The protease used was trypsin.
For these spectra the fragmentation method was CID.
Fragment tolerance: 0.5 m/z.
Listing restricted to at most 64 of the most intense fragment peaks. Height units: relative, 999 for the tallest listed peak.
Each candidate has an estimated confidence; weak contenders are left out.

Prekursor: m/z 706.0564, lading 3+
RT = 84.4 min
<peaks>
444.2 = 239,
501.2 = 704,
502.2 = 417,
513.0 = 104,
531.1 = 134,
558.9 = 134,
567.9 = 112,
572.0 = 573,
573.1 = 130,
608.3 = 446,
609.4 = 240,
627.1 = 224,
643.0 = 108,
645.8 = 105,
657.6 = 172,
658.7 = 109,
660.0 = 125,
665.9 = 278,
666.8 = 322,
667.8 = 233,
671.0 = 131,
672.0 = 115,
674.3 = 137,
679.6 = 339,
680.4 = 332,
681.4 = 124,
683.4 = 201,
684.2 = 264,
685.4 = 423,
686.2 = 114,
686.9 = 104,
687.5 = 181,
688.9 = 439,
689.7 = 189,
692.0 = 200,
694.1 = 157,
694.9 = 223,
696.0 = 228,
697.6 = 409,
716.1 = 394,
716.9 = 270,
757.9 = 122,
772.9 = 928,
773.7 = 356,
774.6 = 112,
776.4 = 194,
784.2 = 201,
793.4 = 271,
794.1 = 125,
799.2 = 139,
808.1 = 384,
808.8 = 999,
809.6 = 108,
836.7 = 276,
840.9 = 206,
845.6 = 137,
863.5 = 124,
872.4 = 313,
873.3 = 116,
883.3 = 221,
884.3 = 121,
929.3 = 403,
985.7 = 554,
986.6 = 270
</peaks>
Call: SQDTVAGDGTTTVVVLAGALLK - 90%
PTMs: none | Calculated monoisotopic mass: 2115.1423 Da | Matched intensity: 42% | Observed mass: 2115.147 Da | Residues the ladder does not order: S1-V5, G7-T12
Identified fragments: 444.2 y4; 501.2 y5; 531.1 b5; 567.9 b12++; 608.3 b13-H2O++; 666.8 b14++; 685.4 y7; 716.1 b15++; 757.9 y16++; 772.9 b16++; 793.4 y17++; 808.8 b17++; 836.7 b18++; 872.4 b19++; 883.3 y9; 884.3 y9 M+1; 929.3 b20++; 985.7 b21++